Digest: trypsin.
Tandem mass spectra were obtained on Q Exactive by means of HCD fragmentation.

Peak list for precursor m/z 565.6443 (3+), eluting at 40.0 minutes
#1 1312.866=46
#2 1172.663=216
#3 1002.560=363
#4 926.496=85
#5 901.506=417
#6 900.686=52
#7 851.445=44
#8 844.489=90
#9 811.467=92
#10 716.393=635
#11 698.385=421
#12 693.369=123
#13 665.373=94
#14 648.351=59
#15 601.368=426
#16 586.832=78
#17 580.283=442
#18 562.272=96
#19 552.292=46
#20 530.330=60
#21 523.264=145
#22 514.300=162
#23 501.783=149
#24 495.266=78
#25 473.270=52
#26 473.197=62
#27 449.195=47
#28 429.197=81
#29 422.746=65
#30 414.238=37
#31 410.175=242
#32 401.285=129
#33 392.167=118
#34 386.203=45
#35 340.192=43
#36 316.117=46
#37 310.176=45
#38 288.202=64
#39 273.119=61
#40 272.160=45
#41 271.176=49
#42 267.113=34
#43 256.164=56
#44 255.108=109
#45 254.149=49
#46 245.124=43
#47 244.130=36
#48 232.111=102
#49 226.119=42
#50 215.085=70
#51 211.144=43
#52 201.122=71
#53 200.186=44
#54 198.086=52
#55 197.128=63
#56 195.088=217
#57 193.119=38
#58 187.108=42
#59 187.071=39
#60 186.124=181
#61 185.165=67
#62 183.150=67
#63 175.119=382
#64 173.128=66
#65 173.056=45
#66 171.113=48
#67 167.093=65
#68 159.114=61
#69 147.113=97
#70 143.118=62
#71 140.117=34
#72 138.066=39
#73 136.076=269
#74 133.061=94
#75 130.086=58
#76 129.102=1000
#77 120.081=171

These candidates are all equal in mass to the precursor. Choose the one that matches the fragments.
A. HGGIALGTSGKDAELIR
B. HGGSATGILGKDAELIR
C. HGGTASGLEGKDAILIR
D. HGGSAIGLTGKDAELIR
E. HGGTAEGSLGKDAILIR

Answer: D
Matched b and y ions stand at 11 for A, 12 for B, 4 for C, 19 for D and 4 for E.

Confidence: secure
Matched peaks:
143.118  int IG-CO
167.093  a(2)
171.113  int IG
175.119  y(1)
186.124  int GK
187.071  int DA
195.088  b(2)
244.130  int KD
254.149  int SAI-H2O
271.176  y(2)-NH3
272.160  int SAI
273.119  int GGSA
288.202  y(2)
392.167  b(5)-H2O
401.285  y(3)
410.175  b(5)
414.238  y(7)-NH3 2+
422.746  y(7) 2+
429.197  int DAEL
495.266  a(6)
501.783  y(9) 2+
523.264  b(6)
530.330  y(4)
552.292  a(7)
562.272  b(7)-H2O
580.283  b(7)
586.832  y(11) 2+
601.368  y(5)
665.373  a(8)
693.369  b(8)
698.385  y(6)-H2O
716.393  y(6)
844.489  y(7)
851.445  b(10)
901.506  y(8)
1002.560  y(9)
1172.663  y(11)